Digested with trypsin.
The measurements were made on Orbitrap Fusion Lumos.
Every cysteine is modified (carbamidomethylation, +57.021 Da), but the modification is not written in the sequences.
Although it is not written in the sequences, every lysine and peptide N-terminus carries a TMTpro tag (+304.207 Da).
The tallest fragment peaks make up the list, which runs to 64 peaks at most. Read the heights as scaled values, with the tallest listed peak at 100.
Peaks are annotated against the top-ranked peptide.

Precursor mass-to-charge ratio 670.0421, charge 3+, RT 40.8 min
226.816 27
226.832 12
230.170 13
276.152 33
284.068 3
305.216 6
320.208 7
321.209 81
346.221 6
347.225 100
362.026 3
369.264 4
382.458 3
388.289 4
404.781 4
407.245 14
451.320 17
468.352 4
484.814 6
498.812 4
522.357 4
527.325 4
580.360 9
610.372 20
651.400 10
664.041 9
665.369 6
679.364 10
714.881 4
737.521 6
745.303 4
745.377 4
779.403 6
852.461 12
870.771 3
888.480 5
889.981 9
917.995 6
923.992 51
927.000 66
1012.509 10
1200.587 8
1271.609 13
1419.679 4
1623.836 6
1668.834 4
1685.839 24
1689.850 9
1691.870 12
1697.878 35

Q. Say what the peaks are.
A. [(305.216, "whole tag"), (369.264, "b(1)++"), (404.781, "b(2)++"), (451.320, "y(1)"), (498.812, "b(4)++"), (527.325, "b(5)++"), (580.360, "y(2)"), (651.400, "y(3)"), (664.041, "p-H2O+++"), (679.364, "b(8)++"), (714.881, "b(9)++"), (737.521, "b(1)"), (779.403, "b(10)++"), (1012.509, "y(7)"), (1200.587, "y(9)"), (1271.609, "y(10)")]

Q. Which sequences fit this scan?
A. KAGMGSGCAEK
Confidence: near certain